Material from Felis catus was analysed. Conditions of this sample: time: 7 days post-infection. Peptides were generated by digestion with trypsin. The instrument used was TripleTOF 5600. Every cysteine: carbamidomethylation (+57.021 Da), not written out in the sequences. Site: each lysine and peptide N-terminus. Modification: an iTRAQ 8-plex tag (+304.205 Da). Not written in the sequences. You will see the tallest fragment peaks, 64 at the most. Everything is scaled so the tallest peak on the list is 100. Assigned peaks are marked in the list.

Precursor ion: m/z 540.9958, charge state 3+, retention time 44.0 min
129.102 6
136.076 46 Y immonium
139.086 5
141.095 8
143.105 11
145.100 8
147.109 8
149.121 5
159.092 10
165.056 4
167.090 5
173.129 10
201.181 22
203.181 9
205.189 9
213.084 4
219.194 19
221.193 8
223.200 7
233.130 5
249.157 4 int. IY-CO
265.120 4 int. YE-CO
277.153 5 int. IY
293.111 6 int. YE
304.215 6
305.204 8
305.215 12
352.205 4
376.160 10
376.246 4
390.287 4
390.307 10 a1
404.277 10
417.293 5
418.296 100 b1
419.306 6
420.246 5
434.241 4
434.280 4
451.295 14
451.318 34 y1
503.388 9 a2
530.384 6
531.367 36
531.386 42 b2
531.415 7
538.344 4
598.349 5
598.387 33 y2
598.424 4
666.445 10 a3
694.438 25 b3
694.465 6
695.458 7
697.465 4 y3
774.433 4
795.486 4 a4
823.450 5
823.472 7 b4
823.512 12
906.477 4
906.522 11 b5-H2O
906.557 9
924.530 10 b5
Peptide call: LIYETVFK
Reliability: 99%
Elemental formula: C64[13C]14H125N15[15N]2O19
Theoretical neutral mass: 1619.9748 Da
Precursor mass error: -5.7 ppm
Explained intensity: 50%
Bonds covered: 7 of 7
Protein: SP100 nuclear antigen (SP100, A0ABI7YBA5)
Species: Felis catus
Precursor neutral mass: 1619.966 Da
Residues the ladder does not order: none